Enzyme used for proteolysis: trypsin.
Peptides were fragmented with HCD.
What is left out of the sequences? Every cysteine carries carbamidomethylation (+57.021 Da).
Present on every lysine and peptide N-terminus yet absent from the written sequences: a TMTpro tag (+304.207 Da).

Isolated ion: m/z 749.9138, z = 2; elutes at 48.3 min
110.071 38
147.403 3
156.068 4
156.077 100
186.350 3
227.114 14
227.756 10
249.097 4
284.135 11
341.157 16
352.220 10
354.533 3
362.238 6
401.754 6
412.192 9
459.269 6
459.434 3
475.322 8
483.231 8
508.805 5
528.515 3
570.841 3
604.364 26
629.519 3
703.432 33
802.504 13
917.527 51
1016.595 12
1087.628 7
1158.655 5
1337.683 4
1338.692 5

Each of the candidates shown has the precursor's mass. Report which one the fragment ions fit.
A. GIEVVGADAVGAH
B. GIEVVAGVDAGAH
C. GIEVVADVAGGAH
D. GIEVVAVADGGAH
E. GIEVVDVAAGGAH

E; GIEVVDVAAGGAH.

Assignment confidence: 0.99
What each peak is: y(1) = 156.077, y(2) = 227.114, y(3) = 284.135, y(4) = 341.157, y(5) = 412.192, y(6) = 483.231, b(1) = 362.238, b(2) = 475.322, b(3) = 604.364, b(4) = 703.432, b(5) = 802.504, b(6) = 917.527, b(7) = 1016.595, b(8) = 1087.628, Imm-H = 110.071